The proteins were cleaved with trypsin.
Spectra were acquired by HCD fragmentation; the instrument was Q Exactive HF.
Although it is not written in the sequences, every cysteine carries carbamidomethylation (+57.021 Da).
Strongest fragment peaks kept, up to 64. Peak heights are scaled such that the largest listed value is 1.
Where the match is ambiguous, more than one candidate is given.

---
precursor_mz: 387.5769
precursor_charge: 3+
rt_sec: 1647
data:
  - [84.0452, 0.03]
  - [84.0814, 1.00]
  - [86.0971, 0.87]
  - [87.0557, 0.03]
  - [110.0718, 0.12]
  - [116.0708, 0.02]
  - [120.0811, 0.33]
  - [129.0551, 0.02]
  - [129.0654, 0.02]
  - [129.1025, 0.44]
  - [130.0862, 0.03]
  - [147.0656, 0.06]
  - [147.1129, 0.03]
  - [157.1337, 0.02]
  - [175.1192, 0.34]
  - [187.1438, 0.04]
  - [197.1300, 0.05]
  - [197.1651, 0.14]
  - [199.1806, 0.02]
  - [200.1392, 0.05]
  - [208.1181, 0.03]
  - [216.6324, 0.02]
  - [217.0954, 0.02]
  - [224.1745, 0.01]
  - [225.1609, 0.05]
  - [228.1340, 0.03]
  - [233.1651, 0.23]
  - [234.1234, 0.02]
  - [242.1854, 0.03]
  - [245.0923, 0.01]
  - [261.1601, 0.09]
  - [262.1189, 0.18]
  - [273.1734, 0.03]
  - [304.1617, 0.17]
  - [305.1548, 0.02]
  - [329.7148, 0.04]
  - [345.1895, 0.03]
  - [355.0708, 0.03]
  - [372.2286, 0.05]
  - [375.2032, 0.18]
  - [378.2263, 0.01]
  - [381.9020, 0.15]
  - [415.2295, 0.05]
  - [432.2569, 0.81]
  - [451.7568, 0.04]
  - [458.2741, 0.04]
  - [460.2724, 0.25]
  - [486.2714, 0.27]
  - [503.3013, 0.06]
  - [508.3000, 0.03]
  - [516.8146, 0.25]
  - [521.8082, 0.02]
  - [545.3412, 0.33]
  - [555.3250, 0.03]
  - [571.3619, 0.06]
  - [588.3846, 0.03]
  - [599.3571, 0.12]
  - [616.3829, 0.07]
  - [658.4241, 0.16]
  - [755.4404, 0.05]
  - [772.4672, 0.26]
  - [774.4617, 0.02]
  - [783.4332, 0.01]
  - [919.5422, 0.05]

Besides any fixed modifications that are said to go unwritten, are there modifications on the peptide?
No.

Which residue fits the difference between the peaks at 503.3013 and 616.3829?
Gap of 113.0816 observed, consistent with residue mass 113.0841 for leucine or isoleucine (L/I).

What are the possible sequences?
KLFNLIKER (99%)

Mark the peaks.
immonium E-H2O 84.0452, immonium K-NH3 84.0814, immonium L/I 86.0971, immonium N 87.0557, immonium F 120.0811, y1 175.1192, NL-CO internal 200.1392, y3-NH3^2 208.1181, y3^2 216.6324, b2-H2O 224.1745, b2-NH3 225.1609, NL internal 228.1340, LF-CO internal 233.1651, FN-CO internal 234.1234, b2 242.1854, LF internal 261.1601, FN internal 262.1189, y4^2 273.1734, y2 304.1617, y5^2 329.7148, b3-NH3 372.2286, LFN internal 375.2032, y6-NH3^2 378.2263, p-NH3^3 381.9020, y3-NH3 415.2295, y3 432.2569, y7-NH3^2 451.7568, y7^2 460.2724, b4-NH3 486.2714, b4 503.3013, y8-NH3^2 508.3000, y8^2 516.8146, y4 545.3412, a5 588.3846, b5-NH3 599.3571, b5 616.3829, y5 658.4241, y6-NH3 755.4404, y6 772.4672, y7 919.5422

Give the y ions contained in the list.
y1, y2, y3, y4, y5, y6, y7 and y8.